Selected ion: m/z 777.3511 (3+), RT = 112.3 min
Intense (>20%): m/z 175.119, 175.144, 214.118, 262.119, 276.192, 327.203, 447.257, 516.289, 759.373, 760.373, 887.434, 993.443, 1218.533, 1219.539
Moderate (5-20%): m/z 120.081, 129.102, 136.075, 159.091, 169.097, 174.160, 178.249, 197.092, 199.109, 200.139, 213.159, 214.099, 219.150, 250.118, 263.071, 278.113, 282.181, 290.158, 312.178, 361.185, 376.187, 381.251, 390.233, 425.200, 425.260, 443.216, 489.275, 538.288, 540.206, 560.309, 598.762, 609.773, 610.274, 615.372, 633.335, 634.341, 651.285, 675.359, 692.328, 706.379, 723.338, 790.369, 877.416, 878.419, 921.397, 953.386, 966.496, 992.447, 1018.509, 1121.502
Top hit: VNIVFNYDM[+15.9949]PEDSDSYLHR - 99%
PTMs: oxidation on M9
Formula: C102H148N26O35S
Error: -0.3 ppm
Explained intensity: 41%
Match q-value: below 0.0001
Neutral mass: 2329.031 Da
Fragment ions: 120.081 is immonium F, 136.075 is immonium Y, 175.119 is y1, 197.092 is b2-NH3, 214.118 is b2, 312.178 is y2, 327.203 is b3, 361.185 is int(VFN), 425.260 is y3, 540.206 is int(FNYD), 609.773 is y10++, 610.274 is y10++ M+1, 675.359 is y5, 877.416 is y7, 878.419 is y7 M+1, 992.447 is y8, 1121.502 is y9, 1218.533 is y10, 1219.539 is y10 M+1

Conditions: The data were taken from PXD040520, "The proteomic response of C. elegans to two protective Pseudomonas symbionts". Organism: Caenorhabditis elegans. Sample conditions: material: whole body; genotype: wild type; treatment: Escherichia coli OP50 (control); time: 12 h post L4 (young adult); medium: peptone-free medium plates. Digestion protease: trypsin. Measured on Orbitrap Fusion Lumos (HCD).